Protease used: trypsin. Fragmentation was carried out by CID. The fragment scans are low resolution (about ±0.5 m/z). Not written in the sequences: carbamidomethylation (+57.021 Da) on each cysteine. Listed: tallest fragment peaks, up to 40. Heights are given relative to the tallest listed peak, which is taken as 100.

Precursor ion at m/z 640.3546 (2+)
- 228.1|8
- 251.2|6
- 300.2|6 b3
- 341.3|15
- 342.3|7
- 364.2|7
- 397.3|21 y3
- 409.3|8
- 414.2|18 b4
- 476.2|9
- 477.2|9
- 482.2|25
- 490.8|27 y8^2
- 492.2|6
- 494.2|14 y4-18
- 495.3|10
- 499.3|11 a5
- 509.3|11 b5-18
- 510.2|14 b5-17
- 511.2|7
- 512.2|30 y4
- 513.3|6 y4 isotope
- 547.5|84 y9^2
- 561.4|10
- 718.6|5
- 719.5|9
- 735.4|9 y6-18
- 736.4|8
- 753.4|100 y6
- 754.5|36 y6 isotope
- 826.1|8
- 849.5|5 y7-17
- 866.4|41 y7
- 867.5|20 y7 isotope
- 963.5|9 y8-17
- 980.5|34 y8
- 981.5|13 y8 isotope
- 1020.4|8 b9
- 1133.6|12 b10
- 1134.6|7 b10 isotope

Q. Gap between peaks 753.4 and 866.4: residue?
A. Observed difference: 113.0. Matching residue: leucine or isoleucine (L/I). Residue mass: 113.1.

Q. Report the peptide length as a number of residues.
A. The peptide has 11 residues.

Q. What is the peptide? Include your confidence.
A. ADINLLQDHLK
Confidence: 0.99

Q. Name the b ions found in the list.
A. b3, b4, b9 and b10.